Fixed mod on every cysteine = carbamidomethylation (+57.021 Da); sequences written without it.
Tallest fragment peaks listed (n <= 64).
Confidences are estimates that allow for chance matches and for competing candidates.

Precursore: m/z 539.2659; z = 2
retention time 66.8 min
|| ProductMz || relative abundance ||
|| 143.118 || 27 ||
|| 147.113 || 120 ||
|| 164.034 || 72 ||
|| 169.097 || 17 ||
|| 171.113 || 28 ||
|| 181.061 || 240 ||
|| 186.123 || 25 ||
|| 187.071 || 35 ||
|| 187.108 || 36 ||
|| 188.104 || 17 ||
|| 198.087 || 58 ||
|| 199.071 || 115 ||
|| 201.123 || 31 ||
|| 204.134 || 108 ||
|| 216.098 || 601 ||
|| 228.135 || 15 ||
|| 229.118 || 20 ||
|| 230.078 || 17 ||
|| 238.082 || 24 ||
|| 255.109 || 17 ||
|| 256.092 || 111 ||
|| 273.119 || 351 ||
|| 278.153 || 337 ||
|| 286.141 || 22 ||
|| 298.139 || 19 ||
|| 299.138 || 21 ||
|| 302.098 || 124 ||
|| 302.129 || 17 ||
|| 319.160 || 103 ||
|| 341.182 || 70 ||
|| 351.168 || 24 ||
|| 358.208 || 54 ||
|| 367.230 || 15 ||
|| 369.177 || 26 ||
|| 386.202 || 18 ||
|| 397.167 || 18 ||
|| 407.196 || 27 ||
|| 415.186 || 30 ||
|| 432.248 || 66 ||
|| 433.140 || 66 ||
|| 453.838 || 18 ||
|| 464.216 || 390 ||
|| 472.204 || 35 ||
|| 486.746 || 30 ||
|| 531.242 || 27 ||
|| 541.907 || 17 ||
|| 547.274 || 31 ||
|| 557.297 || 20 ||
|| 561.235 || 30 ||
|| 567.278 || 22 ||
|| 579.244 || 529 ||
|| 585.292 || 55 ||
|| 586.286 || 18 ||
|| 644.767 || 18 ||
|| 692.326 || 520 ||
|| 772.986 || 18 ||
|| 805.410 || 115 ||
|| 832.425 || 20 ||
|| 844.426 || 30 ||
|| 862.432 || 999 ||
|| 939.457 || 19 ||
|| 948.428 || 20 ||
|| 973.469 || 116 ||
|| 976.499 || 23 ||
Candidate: SQGLIDGEMK (0.99)
Modified residues: none
Calculated mass: 1076.5172 Da
Share of listed intensity explained: 78%
Taxon: Bdellovibrio bacteriovorus
Marked peaks: y1 (147.113); internal-GE (187.071); a2 (188.104); b2-H2O (198.087); b2-NH3 (199.071); internal-ID-CO (201.123); b2 (216.098); internal-ID (229.118); b3-H2O (255.109); b3-NH3 (256.092); b3 (273.119); y2 (278.153); internal-IDG (286.141); internal-DGE (302.098); a4 (358.208); b4-NH3 (369.177); b4 (386.202); y3 (407.196); internal-DGEM (433.140); y4 (464.216); y9-H2O²⁺ (486.746); y5-H2O (561.235); y5 (579.244); y6 (692.326); y7 (805.410); y8-H2O (844.426); y8 (862.432); y9-NH3 (973.469)
Likely interfering peptide: LGGDDGKTEVVDIDGK [z=3] - b2 (171.113); y2 (204.134); b3 (228.135); y3 (319.160); y4 (432.248); y5 (547.274)

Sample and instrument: Sample conditions: organism: Bdellovibrio bacteriovorus; material: cells; extract: whole cell extract; method: Q Exactive, HCD, 120 min gradient. The enzyme used for digestion was trypsin. Fragmentation method: HCD.